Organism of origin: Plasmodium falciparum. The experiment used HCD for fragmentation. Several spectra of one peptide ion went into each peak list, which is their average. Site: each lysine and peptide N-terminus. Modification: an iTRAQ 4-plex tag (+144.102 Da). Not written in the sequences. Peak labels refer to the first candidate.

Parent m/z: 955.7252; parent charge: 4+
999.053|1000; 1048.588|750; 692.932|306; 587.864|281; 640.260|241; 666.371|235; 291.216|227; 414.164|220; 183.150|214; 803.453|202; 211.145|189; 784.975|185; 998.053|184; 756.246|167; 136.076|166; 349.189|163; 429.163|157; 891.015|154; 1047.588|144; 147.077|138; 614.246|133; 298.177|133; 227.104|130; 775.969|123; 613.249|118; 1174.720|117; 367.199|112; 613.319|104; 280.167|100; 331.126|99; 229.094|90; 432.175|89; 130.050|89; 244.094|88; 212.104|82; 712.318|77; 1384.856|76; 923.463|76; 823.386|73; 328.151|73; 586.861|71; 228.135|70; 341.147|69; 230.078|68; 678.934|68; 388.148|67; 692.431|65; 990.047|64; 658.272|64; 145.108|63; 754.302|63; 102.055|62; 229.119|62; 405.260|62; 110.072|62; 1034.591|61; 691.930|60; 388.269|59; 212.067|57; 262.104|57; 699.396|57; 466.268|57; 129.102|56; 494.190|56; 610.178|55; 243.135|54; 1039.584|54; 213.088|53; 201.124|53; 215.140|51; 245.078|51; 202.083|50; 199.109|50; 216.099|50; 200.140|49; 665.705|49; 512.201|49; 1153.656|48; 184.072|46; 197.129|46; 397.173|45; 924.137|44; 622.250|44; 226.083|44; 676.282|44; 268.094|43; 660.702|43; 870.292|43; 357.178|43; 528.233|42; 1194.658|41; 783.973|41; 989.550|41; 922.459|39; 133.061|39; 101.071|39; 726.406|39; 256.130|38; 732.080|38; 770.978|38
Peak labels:
mz,ion
101.071,Q immonium
102.055,E immonium
130.050,y1-NH3
145.108,cleaved tag
147.077,y1
183.150,int(PL-CO)
197.129,int(VP)
199.109,int(PE-CO)
201.124,int(LS)
211.145,int(PL)
212.104,int(NP)
213.088,int(PD)
215.140,int(EI-CO)
227.104,int(PE)
229.119,int(VE)
243.135,int(EI)
244.094,y2-H2O
245.078,y2-NH3
262.104,y2
280.167,int(LPS-H2O)
298.177,int(LPS)
328.151,int(PET)
331.126,y3-H3PO4
341.147,int(ENP)
357.178,int(IEN)
397.173,int(PSPD)
429.163,int(PDTD)
432.175,y4-H3PO4
528.233,int(PDTDV)
587.864,b7 2+
610.178,int(PETS(ph)D)
613.249,int(PSPDTD)
613.319,int(PLSSVE)
658.272,y6-H3PO4
666.371,b15 3+
692.932,b9 2+
699.396,b16 3+
756.246,y6
775.969,b11-H2O 2+
784.975,b11 2+
803.453,b5
870.292,y7
891.015,b13 2+
990.047,b15-H2O 2+
999.053,b15 2+
1039.584,b16-H2O 2+
1048.588,b16 2+
1153.656,b18 2+
1174.720,b7
1384.856,b9
What it could be:
1. KSPSDVKPLPSPDTDVPLSSVEIENPETS(ph)DQ 75%
2. KSPSDVKPLPSPDTDVPLSSVEIENPET(ph)SDQ 15%
3. anything else 10%